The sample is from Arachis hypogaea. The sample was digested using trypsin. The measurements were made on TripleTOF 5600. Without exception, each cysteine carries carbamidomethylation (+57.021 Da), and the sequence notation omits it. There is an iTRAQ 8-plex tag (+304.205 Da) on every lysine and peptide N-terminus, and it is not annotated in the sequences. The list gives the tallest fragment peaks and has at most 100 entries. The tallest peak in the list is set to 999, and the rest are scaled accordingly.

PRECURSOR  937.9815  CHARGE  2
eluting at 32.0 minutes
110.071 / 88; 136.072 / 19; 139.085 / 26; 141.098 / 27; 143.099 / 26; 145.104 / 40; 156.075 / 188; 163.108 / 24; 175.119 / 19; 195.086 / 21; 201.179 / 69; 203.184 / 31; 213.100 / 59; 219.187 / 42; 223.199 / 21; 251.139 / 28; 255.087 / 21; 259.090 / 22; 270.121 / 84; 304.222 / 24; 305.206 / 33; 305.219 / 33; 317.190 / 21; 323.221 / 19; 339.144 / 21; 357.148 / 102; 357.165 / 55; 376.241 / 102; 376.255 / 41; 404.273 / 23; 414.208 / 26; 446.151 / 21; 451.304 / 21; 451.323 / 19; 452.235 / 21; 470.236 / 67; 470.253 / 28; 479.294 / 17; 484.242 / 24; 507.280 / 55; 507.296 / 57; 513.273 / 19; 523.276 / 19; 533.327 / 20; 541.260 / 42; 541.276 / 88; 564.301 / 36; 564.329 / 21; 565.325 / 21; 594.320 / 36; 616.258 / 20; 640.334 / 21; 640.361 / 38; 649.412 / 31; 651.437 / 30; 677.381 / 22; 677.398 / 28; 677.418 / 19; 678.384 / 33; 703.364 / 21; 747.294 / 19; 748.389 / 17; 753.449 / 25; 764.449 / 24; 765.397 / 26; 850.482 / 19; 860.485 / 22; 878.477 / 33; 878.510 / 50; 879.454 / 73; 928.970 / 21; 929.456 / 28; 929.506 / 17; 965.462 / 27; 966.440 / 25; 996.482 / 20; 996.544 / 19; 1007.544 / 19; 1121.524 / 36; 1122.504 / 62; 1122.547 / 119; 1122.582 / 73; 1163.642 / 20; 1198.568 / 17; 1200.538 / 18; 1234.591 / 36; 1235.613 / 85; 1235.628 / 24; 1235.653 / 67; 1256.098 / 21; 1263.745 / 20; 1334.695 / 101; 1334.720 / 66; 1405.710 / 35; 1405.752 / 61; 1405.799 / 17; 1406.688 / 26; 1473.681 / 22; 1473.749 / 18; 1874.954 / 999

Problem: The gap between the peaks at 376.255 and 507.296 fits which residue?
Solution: Measured gap 131.041 versus residue mass 131.040: a match to methionine (M).

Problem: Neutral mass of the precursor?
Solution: Multiplying (m/z − 1.00728) by 2 gives a neutral mass of 1873.948 Da.

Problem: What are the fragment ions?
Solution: y1 +H = 156.075; y2 +G = 213.100; y3 +G = 270.121; y4 +S = 357.148; y5 +L = 470.236; y6 +A = 541.276; y7 +V = 640.334; y12 = 1198.568; b1 +A = 376.255; b2 +M = 507.296; b3 +G = 564.301; b4 +L = 677.398; b6 +SD = 879.454; b8 +QD = 1122.547; b9 +I = 1235.628; b10 +V = 1334.695; b11 +A = 1405.710; y4-18 = 339.144; a2 = 479.294; prec-18(2+) = 928.970; prec-17(2+) = 929.456; prec = 1874.954; internal SDQD = 446.151; H immonium = 110.071

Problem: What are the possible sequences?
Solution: AMGLSDQDIVALSGGH
ID confidence: 99%

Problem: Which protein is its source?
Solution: L-ascorbate peroxidase (Ahy_A03g016822, A0A445E4E5), residues 148 to 163 (not unique: other genes encoding it, 2).